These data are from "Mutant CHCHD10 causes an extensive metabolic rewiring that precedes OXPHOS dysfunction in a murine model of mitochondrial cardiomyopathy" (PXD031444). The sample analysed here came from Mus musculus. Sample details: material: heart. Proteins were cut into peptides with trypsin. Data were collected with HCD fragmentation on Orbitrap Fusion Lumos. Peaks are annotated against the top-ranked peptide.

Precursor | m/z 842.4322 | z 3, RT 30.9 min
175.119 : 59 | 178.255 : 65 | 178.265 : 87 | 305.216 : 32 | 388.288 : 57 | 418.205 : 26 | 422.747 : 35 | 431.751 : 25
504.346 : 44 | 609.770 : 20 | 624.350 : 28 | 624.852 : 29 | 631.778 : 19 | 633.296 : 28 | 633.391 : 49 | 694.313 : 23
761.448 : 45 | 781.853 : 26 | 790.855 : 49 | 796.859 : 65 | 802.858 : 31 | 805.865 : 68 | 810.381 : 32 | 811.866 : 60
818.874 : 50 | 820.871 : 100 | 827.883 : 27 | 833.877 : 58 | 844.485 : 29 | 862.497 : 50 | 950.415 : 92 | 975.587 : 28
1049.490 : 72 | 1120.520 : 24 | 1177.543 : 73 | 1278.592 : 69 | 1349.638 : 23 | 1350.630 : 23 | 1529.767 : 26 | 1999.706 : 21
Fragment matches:
175.119 y1
418.205 y4
633.296 y6
950.415 y9
1049.490 y10
1120.520 y11
1177.543 y12
1278.592 y13
1349.638 y14
504.346 b2
633.391 b3
761.448 b5
862.497 b6
431.751 b6 2+
975.587 b7
624.350 b10 2+
844.485 b6-H2O
422.747 b6-H2O 2+
305.216 intact tag
624.852 b10 2+ M+1
1350.630 y14 M+1
Putative peptide: K(+304.21)AEGATLSNATGAVESTSQAGDR
Certainty: 0.98
Formula: C96[13C]7H174N30[15N]2O41
Calculated monoisotopic mass: 2524.2690 Da
Share of listed intensity explained: 50%
Backbone bonds with an ion: 14 of 22
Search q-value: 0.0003
Protein match: Protein kinase C and casein kinase substrate in neurons protein 1 (Pacsin1, Q61644)
Residues: 319-341
Precursor neutral mass: 2524.275 Da
Order not shown by the fragments: K1-A2, G4-A5, S8-N9, E15-T17, S18-Q19, A20-D22